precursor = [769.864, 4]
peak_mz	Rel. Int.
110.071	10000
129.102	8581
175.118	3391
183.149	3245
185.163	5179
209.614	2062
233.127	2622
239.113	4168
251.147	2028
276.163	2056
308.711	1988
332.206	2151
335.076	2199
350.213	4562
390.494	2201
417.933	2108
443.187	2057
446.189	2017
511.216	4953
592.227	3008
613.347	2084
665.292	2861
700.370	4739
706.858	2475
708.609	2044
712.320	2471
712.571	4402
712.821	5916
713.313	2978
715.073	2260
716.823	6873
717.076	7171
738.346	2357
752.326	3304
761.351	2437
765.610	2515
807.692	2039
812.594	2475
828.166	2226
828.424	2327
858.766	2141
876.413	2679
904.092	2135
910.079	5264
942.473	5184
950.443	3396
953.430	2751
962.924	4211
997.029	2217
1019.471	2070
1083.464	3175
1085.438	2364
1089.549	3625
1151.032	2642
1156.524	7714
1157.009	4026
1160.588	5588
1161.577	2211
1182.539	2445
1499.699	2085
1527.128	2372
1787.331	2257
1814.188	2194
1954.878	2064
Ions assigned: 110.07 is imm. H; 175.12 is y1+; 185.16 is a2+; 276.16 is y2+; 332.21 is b3-H2O+; 350.21 is b3+; 613.35 is y5+; 700.37 is y6+; 712.32 is b18+++; 712.82 is b12-H2O++; 713.31 is b12-NH3++; 716.82 is y24++++; 717.08 is y24++++ M+1; 765.61 is p-NH3++++; 828.42 is y7+; 942.47 is y8+; 953.43 is y16-H2O++; 1089.55 is y9+; 1156.52 is y19++; 1160.59 is y10+
Leading candidate: VIHTGEKPYQC[Carbamidomethyl]EEC[Carbamidomethyl]GKAFNQSSHLTR
Confidence: good
Competing matches: n/a
Formula: C130H202N40O43S2
Theoretical neutral mass: 3075.4291 Da
Matched intensity: 42%
Cleavages seen: 11 of 25
Observed mass: 3075.427 Da

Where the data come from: Sample conditions: run type: standard. Fragmentation was carried out by HCD. These are synthetic peptides, not a digest.